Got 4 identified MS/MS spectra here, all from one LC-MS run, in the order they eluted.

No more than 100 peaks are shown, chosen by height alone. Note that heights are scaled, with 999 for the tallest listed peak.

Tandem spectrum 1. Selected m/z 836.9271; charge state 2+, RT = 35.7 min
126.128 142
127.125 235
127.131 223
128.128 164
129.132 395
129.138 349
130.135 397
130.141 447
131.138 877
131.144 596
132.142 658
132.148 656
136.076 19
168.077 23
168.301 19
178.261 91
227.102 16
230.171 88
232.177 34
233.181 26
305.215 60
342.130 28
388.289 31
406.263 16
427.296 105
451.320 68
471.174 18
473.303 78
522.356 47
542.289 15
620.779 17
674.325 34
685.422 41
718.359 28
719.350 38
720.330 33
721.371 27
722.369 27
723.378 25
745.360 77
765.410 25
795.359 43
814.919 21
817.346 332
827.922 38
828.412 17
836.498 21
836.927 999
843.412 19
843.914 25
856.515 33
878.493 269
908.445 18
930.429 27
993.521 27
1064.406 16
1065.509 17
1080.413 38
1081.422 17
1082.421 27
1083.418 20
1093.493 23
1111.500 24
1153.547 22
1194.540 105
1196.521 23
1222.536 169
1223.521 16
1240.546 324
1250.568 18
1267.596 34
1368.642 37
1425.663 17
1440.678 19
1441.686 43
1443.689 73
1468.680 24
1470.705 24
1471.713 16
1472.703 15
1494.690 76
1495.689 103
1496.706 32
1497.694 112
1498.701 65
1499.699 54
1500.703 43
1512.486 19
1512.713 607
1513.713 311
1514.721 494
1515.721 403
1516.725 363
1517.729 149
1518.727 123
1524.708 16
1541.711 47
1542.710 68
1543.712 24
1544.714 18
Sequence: (+304.21)-TNC(+57.02)DLYEK(+304.21) with a sodium ion in place of a proton (+21.982 Da); the site is not settled
Assignment confidence: 90%
Could also be: -
Fragment assignments:
836.927: prec^2+
131.138: tag reporter
132.142: tag reporter
132.148: tag reporter
131.144: tag reporter
130.141: tag reporter
130.135: tag reporter
129.132: tag reporter
129.138: tag reporter
878.493: y4
127.125: tag reporter
127.131: tag reporter
1222.536: b7
128.128: tag reporter
126.128: tag reporter
1194.540: a7
451.320: y1
305.215: whole tag
795.359: b4
827.922: prec-H2O^2+
1267.596: y7
993.521: y5
765.410: y3
1153.547: y6
136.076: immonium Y
1250.568: y7-NH3
908.445: b5
828.412: prec-NH3^2+
406.263: b1

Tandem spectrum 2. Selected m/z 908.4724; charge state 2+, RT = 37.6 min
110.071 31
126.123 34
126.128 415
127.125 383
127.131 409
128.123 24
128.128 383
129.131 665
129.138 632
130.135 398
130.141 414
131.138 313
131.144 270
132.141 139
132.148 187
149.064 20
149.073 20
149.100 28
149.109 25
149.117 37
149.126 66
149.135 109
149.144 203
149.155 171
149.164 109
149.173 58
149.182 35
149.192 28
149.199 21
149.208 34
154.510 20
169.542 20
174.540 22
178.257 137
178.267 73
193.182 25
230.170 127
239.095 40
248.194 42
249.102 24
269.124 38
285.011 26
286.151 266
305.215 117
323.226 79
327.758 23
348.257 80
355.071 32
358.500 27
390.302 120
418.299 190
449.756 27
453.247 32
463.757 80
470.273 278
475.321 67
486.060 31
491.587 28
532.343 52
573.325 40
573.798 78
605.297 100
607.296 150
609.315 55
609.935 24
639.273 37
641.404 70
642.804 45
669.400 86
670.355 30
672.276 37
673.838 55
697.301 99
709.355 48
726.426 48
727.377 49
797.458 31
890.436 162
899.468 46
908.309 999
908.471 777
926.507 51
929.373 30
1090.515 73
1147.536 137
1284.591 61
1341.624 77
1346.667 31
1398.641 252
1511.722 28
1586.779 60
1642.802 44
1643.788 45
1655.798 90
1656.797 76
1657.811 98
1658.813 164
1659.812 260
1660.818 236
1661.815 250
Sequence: (+304.21)-IGGHGAEYGAEALE(-18.01)R
Assignment confidence: 85%
Could also be: -
Fragment assignments:
908.471: prec^2+
129.131: tag reporter
129.138: tag reporter
126.128: tag reporter
130.141: tag reporter
127.131: tag reporter
130.135: tag reporter
128.128: tag reporter
127.125: tag reporter
131.138: tag reporter
470.273: y4
131.144: tag reporter
286.151: y2
1398.641: y14
418.299: b1
132.148: tag reporter
890.436: y8
132.141: tag reporter
1147.536: y11
390.302: a1
305.215: whole tag
669.400: b4
463.757: b7^2+
573.798: b9^2+
1341.624: y13
1090.515: y10
641.404: a4
475.321: b2
1284.591: y12
609.315: b10^2+
673.838: b11^2+
532.343: b3
926.507: b7
727.377: y7
726.426: b5
709.355: b12^2+
899.468: prec-H2O^2+
642.804: y12^2+
269.124: y2-NH3
126.123: tag reporter
453.247: y4-NH3
1346.667: b11
110.071: immonium H
797.458: b6
670.355: y6
128.123: tag reporter

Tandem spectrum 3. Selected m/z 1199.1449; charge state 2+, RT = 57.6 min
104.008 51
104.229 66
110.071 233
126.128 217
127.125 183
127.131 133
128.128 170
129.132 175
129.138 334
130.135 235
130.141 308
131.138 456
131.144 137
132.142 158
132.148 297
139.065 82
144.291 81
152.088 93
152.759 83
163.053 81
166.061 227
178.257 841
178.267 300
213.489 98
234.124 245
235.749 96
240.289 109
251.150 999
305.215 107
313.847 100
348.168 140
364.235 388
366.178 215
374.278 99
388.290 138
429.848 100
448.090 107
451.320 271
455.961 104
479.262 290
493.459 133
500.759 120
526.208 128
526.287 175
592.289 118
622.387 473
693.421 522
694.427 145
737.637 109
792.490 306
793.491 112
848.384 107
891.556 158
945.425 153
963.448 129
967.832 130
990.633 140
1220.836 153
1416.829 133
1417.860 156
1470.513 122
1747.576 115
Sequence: IHLDC(+57.02)PGSTPDTIVVVAGNK(+304.21)
Assignment confidence: 99%
Could also be: -
Fragment assignments:
251.150: b2
693.421: y4
622.387: y3
131.138: tag reporter
364.235: b3
129.138: tag reporter
130.141: tag reporter
792.490: y5
132.148: tag reporter
479.262: b4
451.320: y1
130.135: tag reporter
110.071: immonium H
126.128: tag reporter
366.178: HLD internal
127.125: tag reporter
129.132: tag reporter
526.287: PDTIV internal
128.128: tag reporter
132.142: tag reporter
891.556: y6
694.427: y4 isotope
990.633: y7
131.144: tag reporter
127.131: tag reporter
1416.829: y11
526.208: HLDC(+57.02) internal
793.491: y5 isotope
305.215: whole tag

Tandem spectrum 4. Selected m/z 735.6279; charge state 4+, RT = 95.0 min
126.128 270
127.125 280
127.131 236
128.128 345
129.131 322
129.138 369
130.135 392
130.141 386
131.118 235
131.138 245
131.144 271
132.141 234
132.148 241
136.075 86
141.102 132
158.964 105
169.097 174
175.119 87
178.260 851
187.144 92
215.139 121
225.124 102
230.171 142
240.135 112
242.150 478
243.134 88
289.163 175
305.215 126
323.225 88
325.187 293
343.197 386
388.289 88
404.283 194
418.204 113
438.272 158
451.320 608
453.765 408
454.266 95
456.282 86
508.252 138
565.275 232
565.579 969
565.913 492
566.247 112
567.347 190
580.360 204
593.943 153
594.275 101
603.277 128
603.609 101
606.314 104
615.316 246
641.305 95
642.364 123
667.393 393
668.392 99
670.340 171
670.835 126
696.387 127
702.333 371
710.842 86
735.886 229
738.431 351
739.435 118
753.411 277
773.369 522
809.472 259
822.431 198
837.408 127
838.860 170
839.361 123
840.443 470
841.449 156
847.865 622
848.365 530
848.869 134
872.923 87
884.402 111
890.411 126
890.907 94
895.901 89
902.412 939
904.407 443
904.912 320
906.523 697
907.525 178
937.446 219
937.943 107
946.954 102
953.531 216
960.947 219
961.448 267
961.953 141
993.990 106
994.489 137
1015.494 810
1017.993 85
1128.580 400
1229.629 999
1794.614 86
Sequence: (+304.21)-VYEGSILEADC(+57.02)DILIPAASEK(+304.21), carrying a calcium ion in place of two protons (+37.947 Da) at an undetermined site
Assignment confidence: 90%
Could also be: -
Fragment assignments:
906.523: y6
451.320: y1
840.443: b5
453.765: y6^2+
667.393: y3
130.135: tag reporter
130.141: tag reporter
129.138: tag reporter
738.431: y4
128.128: tag reporter
129.131: tag reporter
127.125: tag reporter
753.411: b4
131.144: tag reporter
126.128: tag reporter
809.472: y5
131.138: tag reporter
132.148: tag reporter
127.131: tag reporter
132.141: tag reporter
937.446: y14^2+
953.531: b6
580.360: y2
822.431: b5-H2O
404.283: b1
567.347: b2
907.525: y6 isotope
841.449: b5 isotope
994.489: y15^2+ isotope
696.387: b3
837.408: y12^2+
305.215: whole tag
739.435: y4 isotope
240.135: PAA internal
937.943: y14^2+ isotope
993.990: y15^2+
668.392: y3 isotope
454.266: y6^2+ isotope
872.923: y13^2+
136.075: immonium Y

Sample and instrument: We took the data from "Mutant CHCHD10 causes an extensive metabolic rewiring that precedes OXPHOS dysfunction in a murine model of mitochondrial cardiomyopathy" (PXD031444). This one is from Mus musculus. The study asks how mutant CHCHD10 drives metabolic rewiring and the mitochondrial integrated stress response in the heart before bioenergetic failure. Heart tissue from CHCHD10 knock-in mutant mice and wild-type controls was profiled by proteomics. Digested with trypsin. Spectra from Orbitrap Fusion Lumos, fragmentation method HCD.